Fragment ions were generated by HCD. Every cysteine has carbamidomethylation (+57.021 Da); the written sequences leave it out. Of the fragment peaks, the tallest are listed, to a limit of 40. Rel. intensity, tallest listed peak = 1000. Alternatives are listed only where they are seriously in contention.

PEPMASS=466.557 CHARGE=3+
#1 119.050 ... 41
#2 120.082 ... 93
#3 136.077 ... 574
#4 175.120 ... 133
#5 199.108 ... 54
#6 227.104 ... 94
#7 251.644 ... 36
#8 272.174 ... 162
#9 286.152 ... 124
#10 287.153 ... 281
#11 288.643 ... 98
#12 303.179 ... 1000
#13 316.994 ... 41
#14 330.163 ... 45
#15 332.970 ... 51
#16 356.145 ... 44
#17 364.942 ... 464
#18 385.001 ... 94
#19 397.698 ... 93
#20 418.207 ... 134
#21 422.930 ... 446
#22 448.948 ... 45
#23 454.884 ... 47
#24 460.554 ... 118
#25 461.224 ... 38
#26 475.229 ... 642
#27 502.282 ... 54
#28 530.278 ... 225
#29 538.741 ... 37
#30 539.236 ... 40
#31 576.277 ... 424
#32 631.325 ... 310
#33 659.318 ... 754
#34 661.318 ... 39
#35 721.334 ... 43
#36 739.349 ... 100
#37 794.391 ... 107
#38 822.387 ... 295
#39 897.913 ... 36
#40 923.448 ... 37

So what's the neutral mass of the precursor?
1396.649 Da, obtained as 3 × (m/z − 1.00728).

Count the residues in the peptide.
The peptide has 11 residues.

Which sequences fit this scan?
FRPEEYTGDQR, probability 99%

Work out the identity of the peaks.
F immonium at 120.082, Y immonium at 136.077, y1 at 175.120, internal PE-CO at 199.108, internal PE at 227.104, y2-NH3 at 286.152, b2-NH3 at 287.153, y5++ at 288.643, y2 at 303.179, b5++ at 330.163, internal PEE at 356.145, y3 at 418.207, precursor-H2O+++ at 460.554, y4 at 475.229, a4 at 502.282, b4 at 530.278, y9-H2O++ at 538.741, b9-H2O++ at 539.236, y5 at 576.277, a5 at 631.325, b5 at 659.318, y6-H2O at 721.334, y6 at 739.349, a6 at 794.391, b6 at 822.387

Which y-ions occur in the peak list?
y1, y2, y3, y4, y5 and y6.

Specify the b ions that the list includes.
b4, b5 and b6.